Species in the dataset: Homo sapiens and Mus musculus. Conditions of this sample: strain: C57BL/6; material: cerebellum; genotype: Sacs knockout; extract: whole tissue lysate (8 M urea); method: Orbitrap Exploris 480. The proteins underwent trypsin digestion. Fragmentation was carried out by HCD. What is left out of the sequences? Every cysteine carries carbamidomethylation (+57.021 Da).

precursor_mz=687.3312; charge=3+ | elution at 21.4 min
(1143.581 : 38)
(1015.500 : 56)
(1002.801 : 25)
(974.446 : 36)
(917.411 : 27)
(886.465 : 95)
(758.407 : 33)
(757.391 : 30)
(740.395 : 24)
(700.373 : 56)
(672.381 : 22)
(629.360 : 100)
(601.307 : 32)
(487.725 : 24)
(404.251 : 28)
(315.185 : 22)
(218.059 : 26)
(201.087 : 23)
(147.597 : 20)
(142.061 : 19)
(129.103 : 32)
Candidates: {"TRQNTVGCGAEGAEPQGVTK": "very strong, 99%"}
Formula: C82H138N28O32S
Error: -1.7 ppm
Matched intensity: 92%
Backbone bonds with an ion: 10 of 19
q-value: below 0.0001
Protein: Fructosamine-3-kinase (Fn3k, Q9ER35)
Protein positions: 123-142
Peak labels:
404.25	y4
629.36	y6
315.19	y6^2
758.41	y7
886.47	y9
1015.50	y10
1143.58	y12
601.31	b5
700.37	b6
757.39	b7
917.41	b8
974.45	b9
487.73	b9^2
129.10	y1-18
740.40	y7-18
672.38	a6
201.09	internal-AE
218.06	internal-GC